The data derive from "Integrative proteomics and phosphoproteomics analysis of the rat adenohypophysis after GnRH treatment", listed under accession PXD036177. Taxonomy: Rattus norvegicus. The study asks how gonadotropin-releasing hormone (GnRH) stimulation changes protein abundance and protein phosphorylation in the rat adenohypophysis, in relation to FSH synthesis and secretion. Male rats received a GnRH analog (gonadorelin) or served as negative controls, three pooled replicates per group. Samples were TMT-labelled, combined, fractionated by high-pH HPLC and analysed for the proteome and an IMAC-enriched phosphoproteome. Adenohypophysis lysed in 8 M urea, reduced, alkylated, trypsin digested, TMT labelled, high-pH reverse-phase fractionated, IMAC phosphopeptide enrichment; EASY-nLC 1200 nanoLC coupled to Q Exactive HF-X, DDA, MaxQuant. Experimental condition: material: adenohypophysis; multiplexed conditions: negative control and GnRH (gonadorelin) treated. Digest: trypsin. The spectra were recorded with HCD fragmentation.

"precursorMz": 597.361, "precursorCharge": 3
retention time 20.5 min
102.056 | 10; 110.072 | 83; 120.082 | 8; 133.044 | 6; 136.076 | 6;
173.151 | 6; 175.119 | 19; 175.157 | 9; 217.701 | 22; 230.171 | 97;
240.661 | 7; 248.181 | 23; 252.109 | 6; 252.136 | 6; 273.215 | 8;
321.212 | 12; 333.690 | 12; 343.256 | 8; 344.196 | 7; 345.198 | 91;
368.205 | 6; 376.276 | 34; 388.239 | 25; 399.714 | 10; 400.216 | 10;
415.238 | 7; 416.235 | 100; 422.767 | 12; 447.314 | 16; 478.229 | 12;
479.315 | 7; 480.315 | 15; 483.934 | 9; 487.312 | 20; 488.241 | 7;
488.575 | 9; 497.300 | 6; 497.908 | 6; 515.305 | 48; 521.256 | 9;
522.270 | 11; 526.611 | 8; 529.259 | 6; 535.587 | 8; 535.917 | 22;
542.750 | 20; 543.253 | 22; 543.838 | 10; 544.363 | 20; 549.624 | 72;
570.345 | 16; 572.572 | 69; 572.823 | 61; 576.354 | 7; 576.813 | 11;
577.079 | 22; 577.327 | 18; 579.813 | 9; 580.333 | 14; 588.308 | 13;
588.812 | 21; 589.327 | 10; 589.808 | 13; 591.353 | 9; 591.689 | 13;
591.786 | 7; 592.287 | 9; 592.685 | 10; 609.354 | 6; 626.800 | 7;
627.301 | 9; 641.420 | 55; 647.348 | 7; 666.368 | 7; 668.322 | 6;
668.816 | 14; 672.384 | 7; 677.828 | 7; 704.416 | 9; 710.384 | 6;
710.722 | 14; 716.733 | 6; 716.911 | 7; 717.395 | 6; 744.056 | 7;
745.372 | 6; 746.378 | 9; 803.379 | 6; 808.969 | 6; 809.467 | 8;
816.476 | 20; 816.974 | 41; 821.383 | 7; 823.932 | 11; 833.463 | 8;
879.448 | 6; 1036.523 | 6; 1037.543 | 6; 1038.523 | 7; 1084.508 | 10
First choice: [TMT6plex]-QK[TMT6plex]ELEQEAK[TMT6plex] (90%)
Chemical formula: C70[13C]12H139N16[15N]3O24
Matched intensity: 15%
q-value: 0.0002
Interpreted peaks:
102.056	immonium E
230.171	cleaved tag
344.196	y4-NH3 2+
376.276	y1
422.767	b3 2+
447.314	y2
479.315	b4 2+
543.838	b5 2+
576.354	y3
591.353	prec-H2O 3+
591.689	prec-NH3 3+
672.384	b7 2+
704.416	y4
716.911	y8 2+
833.463	y5